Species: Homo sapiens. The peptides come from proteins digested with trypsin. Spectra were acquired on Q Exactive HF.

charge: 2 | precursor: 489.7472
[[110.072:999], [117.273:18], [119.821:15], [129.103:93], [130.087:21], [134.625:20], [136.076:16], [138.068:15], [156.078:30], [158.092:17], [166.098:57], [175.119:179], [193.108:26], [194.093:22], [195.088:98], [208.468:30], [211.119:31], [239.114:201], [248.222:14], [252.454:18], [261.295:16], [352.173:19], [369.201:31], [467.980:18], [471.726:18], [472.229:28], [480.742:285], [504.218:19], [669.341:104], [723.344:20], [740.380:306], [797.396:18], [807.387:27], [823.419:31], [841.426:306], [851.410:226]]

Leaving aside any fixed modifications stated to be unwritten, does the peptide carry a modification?
Modifications to report: none.

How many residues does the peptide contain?
Residue count: 9.

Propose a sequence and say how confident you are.
HTASNVGHR - 99%

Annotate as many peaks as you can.
imm H 110.072
y1-NH3+ 158.092
y1+ 175.119
GH internal 195.088
a2+ 211.119
b2+ 239.114
y3-NH3+ 352.173
y3+ 369.201
p-H2O++ 480.742
y6+ 669.341
y7+ 740.380
y8-H2O+ 823.419
y8+ 841.426